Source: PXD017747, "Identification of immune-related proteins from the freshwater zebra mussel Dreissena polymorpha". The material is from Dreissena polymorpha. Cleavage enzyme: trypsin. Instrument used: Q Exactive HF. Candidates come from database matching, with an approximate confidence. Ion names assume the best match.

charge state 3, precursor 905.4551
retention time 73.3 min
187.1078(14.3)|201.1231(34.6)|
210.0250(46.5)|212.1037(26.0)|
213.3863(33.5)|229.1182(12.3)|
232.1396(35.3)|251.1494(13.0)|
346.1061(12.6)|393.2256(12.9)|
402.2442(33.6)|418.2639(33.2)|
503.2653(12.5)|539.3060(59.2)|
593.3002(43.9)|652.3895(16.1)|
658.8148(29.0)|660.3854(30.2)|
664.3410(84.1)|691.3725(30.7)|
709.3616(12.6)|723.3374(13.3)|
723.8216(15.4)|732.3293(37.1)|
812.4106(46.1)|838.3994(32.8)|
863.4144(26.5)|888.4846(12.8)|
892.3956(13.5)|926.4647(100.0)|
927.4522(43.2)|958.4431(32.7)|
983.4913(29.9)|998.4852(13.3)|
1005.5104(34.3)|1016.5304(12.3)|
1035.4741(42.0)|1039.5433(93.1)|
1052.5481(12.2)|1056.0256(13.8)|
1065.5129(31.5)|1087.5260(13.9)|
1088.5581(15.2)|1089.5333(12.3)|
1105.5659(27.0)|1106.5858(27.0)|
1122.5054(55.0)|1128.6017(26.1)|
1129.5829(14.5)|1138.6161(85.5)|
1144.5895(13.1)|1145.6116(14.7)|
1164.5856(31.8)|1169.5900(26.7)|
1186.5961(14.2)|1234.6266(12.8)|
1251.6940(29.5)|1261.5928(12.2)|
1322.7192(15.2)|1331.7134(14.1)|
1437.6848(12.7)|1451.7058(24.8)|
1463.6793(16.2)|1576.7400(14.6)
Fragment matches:
y2 +GR	232.14
y4 +AV	402.24
y5 +H	539.31
y6 +I	652.39
y7 +C(cam)	812.41
y8 +N	926.46
y9 +L	1039.54
y10 +V	1138.62
y11 +I	1251.69
y12 +A	1322.72
y18(2+)	1005.51
y19(2+) +T	1056.03
y21(2+) +NL	1169.59
b12	1261.59
b14 +MA	1463.68
b14(2+)	732.33
b15 +I	1576.74
b16(2+) +V	838.40
b14-18(2+)	723.34
b14-17(2+)	723.82
internal IH	251.15
Leading candidate: FGTANLTDRNNGMAIVLNC(cam)IHAVGR
Reliability: 99%
Chemical formula: C114H188N38O35S2
Error: -3.9 ppm
Share of listed intensity explained: 41%
Bonds covered: 14 of 24
From protein: Transgelin (DPMN_103316, A0A9D4H5V8)
Location: 117-141
Species: Dreissena polymorpha
Precursor neutral mass: 2713.343 Da
Order taken from the database: F1-A4, N5-L6, D8-G12, A22-V23, G24-R25
Further peaks fit a co-eluting peptide: AAIHAEAPPFVEM(ox)SVQQEVLETGIK (3+), giving b4 393.23, y4 418.26, b6 593.30, y6 660.39, b7 664.34